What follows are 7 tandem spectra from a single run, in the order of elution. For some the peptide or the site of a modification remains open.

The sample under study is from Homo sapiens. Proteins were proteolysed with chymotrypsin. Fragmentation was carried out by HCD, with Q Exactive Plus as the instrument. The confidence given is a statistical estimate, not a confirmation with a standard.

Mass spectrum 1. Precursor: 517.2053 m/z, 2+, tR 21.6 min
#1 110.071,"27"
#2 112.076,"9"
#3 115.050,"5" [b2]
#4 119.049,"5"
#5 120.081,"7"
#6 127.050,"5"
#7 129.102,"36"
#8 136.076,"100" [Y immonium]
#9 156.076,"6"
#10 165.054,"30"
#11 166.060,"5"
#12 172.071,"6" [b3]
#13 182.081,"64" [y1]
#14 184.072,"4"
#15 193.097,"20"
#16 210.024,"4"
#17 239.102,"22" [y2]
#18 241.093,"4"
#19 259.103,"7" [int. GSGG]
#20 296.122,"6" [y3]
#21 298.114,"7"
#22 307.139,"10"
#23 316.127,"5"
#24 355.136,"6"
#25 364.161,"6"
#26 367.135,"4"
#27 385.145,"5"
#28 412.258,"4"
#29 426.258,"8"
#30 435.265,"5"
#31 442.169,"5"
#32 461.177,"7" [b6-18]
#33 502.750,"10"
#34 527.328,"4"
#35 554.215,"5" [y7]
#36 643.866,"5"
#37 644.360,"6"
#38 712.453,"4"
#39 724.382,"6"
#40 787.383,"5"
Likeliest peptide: GGGYGSGGGSGGY isolated at M+1
Posterior probability: 0.75
Close rivals: GGSYGGGGSGGGY isolated at M+1 [0.20]

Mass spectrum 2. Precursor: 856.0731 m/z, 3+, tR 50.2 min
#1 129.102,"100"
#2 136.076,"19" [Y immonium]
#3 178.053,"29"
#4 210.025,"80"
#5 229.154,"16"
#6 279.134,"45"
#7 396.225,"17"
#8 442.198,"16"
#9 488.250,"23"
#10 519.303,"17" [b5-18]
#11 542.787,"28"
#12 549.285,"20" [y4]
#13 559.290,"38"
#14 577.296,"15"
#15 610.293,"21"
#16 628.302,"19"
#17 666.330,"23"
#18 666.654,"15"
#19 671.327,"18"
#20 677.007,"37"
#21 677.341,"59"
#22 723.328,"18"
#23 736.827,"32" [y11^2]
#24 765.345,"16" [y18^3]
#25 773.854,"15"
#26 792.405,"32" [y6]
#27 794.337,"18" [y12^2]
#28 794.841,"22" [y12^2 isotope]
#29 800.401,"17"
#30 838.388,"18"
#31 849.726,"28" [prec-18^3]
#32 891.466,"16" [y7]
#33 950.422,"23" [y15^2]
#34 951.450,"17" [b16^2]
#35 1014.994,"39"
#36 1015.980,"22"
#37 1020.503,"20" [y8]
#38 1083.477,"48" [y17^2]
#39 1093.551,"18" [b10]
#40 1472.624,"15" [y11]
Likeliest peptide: TGIKHELQAN[+0.9840]C[+57.0215]YEEVKDRC[+57.0215]TL isolated at M+1
Posterior probability: 0.90
Close rivals: -

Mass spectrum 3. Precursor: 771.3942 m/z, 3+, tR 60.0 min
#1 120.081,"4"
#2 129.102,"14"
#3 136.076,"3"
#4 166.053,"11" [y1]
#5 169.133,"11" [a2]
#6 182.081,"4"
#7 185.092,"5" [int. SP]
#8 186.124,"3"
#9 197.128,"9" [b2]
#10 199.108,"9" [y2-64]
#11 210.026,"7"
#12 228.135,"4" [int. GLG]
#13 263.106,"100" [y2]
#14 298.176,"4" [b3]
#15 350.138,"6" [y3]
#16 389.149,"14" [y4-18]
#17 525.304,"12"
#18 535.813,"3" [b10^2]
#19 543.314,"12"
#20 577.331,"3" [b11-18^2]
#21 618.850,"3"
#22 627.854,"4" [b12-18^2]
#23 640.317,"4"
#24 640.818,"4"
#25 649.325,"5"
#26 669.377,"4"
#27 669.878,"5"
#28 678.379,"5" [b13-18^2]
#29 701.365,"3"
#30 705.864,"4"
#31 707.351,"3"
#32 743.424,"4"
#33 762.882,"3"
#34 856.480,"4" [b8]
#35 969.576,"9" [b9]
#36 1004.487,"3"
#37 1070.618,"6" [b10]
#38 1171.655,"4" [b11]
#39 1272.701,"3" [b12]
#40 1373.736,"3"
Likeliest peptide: PVTVTRTTITTTTTSSSGLGSPM[+15.9949]
Posterior probability: 0.99
Close rivals: -

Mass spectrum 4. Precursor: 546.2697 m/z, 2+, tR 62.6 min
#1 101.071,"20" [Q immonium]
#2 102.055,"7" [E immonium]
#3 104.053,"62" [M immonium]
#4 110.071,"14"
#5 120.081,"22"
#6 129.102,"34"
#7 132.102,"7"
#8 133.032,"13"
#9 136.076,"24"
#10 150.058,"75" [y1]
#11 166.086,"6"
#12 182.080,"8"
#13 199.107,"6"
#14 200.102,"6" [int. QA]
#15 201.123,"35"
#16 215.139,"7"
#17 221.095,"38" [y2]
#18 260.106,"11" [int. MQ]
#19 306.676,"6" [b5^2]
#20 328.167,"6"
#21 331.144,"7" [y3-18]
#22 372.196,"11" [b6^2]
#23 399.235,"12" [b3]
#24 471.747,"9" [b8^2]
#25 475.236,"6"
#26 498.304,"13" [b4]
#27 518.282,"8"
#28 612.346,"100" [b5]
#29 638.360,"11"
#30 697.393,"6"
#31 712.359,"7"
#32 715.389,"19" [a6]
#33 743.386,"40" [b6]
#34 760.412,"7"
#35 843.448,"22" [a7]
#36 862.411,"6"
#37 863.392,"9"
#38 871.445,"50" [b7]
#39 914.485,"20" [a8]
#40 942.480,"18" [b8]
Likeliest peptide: RLEVNMQAM
Posterior probability: 0.99
Close rivals: -

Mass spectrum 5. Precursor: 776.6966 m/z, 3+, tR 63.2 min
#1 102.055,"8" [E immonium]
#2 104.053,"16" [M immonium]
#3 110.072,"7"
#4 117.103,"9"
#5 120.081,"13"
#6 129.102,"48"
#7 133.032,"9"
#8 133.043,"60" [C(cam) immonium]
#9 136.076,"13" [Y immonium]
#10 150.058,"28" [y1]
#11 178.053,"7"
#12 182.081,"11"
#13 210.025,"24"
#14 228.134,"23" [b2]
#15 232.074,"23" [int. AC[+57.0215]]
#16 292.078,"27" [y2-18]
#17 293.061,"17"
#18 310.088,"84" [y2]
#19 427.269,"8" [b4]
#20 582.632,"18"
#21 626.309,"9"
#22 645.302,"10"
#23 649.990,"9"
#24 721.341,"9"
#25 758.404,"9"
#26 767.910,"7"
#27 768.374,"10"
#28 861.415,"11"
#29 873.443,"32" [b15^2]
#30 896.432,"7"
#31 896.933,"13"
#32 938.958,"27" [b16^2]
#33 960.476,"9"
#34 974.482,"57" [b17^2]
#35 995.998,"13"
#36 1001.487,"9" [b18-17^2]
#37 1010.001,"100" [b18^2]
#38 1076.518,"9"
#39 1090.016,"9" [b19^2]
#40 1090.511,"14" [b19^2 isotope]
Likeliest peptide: VQKAKLAEQAERYDDMAAC[+57.0215]M
Posterior probability: 0.90
Close rivals: -

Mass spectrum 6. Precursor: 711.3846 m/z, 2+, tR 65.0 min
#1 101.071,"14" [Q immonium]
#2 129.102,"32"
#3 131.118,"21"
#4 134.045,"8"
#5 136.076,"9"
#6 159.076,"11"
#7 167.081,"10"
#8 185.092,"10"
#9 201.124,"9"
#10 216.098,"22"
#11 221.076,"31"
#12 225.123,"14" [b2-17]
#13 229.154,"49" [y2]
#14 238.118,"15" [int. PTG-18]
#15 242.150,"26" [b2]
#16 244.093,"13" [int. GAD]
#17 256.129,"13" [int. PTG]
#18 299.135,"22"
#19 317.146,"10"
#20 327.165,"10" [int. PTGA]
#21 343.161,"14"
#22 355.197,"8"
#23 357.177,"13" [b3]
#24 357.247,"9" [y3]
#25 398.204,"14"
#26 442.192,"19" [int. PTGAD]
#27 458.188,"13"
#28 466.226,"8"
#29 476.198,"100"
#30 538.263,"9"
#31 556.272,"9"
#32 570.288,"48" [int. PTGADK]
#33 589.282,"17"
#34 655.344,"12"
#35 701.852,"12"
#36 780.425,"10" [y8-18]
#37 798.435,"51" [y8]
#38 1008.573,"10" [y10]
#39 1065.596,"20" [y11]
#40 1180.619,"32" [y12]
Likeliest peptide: IQDGPLPTGADKPL
Posterior probability: 0.90
Close rivals: -

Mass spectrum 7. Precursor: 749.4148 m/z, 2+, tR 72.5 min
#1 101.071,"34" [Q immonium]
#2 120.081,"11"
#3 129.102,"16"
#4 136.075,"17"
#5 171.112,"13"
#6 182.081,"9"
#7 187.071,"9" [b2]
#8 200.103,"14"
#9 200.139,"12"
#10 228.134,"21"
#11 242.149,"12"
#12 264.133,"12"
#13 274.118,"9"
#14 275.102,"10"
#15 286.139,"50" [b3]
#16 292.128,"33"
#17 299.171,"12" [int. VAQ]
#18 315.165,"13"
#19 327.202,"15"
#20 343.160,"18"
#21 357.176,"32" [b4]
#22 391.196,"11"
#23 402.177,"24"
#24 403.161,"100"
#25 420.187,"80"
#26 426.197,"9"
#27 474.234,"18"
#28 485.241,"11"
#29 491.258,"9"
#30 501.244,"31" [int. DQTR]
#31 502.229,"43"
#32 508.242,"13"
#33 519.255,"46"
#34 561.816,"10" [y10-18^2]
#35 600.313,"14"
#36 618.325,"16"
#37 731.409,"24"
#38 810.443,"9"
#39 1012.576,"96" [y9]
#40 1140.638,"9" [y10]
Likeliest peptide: ADVAQPDQTRIVAL isolated at M+1
Posterior probability: 0.70
Close rivals: -